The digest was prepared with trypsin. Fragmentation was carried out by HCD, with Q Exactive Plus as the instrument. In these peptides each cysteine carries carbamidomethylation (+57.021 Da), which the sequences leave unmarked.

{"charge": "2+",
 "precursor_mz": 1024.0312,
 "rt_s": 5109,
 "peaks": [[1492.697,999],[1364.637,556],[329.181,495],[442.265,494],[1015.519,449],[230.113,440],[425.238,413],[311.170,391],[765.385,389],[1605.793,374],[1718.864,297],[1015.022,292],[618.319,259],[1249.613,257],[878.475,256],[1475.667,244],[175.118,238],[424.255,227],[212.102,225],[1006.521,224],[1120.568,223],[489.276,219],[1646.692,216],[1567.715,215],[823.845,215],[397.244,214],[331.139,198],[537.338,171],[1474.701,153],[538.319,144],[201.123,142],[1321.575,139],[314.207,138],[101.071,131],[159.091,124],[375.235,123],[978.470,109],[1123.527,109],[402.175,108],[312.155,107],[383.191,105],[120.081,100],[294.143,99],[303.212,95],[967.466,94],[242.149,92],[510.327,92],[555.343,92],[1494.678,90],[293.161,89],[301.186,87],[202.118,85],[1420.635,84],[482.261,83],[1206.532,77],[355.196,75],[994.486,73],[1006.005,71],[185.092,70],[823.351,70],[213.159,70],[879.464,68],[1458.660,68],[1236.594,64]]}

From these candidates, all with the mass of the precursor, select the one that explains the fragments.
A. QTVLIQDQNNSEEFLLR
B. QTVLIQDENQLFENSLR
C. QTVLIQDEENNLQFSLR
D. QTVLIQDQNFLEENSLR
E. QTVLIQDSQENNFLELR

(B)

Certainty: confident
Peaks accounted for: 101.071 (a1), 120.081 (Imm-F), 175.118 (y1), 201.123 (internal TV), 202.118 (a2), 212.102 (b2-H2O), 213.159 (internal VL), 230.113 (b2), 242.149 (internal IQ), 301.186 (a3), 311.170 (b3-H2O), 312.155 (b3-NH3), 314.207 (internal TVL), 329.181 (b3), 375.235 (y3), 424.255 (b4-H2O), 425.238 (b4-NH3), 442.265 (b4), 489.276 (y4), 537.338 (b5-H2O), 538.319 (b5-NH3), 555.343 (b5), 618.319 (y5), 765.385 (y6), 878.475 (y7), 1006.521 (y8), 1015.022 (parent-H2O 2+), 1015.519 (parent-NH3 2+), 1120.568 (y9), 1249.613 (y10), 1364.637 (y11), 1475.667 (y12-NH3), 1492.697 (y12), 1605.793 (y13), 1718.864 (y14)
Probably co-isolated: DGPLVFVDSLCNAAGDDKR, 2+, precursor 1024.99. Ions: 303.212 (y2), 383.191 (b4), 482.261 (b5), 1321.575 (y12), 1420.635 (y13), 1567.715 (y14)